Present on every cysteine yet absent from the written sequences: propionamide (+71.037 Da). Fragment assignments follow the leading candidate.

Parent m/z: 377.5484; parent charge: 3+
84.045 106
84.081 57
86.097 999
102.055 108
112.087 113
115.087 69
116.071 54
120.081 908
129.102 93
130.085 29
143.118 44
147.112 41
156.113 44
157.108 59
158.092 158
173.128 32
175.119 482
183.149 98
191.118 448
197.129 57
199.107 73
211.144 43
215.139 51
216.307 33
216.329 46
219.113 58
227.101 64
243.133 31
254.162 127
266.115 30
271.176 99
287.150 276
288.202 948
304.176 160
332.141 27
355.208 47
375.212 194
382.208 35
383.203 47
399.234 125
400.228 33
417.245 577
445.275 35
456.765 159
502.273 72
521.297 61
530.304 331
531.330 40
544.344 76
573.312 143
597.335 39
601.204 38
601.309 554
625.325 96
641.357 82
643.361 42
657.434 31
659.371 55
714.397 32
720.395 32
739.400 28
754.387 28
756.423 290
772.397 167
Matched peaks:
175.12 → y1 +R
288.20 → y2 +L
417.25 → y3 +E
659.37 → y5 +EI
756.42 → y6 +P
456.77 → y7++ +R
530.30 → y8++ +F
219.11 → b2 +AF
375.21 → b3 +R
601.31 → b5 +PE
714.40 → b6 +I
157.11 → y1-H2O
158.09 → y1-NH3
271.18 → y2-NH3
399.23 → y3-H2O
641.36 → y5-H2O
739.40 → y6-NH3
521.30 → y8-H2O++
191.12 → a2
573.31 → a5
199.11 → PE-CO internal
215.14 → EI-CO internal
227.10 → PE internal
243.13 → EI internal
254.16 → RP internal
304.18 → FR internal
383.20 → RPE internal
84.05 → Imm-E-H2O
86.10 → Imm-L/I
102.06 → Imm-E
112.09 → Imm-R-NH3
120.08 → Imm-F
First choice: AFRPEIELR
Confidence: 0.99
Mods: none
Mass error: -0.9 ppm
Bond coverage: 8 of 8
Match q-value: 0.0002

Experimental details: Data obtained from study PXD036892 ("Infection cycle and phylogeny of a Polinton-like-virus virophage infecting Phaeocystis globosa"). Proteins were digested with trypsin. The fragments were produced by HCD.